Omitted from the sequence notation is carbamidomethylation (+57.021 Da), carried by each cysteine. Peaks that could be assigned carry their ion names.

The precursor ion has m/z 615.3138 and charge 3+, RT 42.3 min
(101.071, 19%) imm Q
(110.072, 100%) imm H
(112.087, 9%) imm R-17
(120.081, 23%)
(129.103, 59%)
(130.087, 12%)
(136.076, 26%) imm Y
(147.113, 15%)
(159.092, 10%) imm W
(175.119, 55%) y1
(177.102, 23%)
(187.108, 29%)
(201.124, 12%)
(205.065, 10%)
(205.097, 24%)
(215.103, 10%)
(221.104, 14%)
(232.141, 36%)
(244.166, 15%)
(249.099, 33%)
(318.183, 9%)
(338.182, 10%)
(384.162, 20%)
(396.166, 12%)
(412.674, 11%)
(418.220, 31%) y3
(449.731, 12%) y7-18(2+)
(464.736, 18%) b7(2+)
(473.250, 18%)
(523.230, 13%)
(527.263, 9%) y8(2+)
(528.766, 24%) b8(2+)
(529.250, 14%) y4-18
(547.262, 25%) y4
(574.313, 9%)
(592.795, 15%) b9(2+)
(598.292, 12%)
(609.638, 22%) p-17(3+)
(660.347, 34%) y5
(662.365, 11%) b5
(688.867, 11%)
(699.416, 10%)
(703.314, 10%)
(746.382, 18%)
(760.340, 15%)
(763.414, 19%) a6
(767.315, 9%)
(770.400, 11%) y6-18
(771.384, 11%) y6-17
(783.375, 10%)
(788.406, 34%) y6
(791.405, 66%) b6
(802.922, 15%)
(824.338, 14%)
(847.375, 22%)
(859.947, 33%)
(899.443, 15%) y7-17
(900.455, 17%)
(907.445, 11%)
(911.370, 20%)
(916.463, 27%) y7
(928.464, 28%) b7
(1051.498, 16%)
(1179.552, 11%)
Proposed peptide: RLQYTEHQQLEGWR
Estimated probability: 0.99
Theoretical neutral mass: 1842.9125 Da; Error: +3.8 ppm; Matched intensity: 49%; Order taken from the database: R1-T5, G12-W13
Another precursor seems to contribute: GFLSGPM[+15.9949]GSGM[+15.9949]R, charge 2, m/z 614.78; its peaks: b2 205.097, b3 318.183, y5 523.230, y7 767.315, y8 824.338, y9 911.370

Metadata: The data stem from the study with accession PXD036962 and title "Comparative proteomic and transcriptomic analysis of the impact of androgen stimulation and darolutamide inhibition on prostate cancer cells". Origin (species): Homo sapiens. Androgen-sensitive VCaP prostate cancer cells were stimulated with the synthetic androgen R1881 and treated with the AR antagonist darolutamide, and profiled by label-free proteomics at two time points. The study compares protein responses with transcript responses to androgen stimulation and AR inhibition. Cleaved with trypsin. Tandem mass spectra were obtained on Q Exactive Plus by means of HCD fragmentation.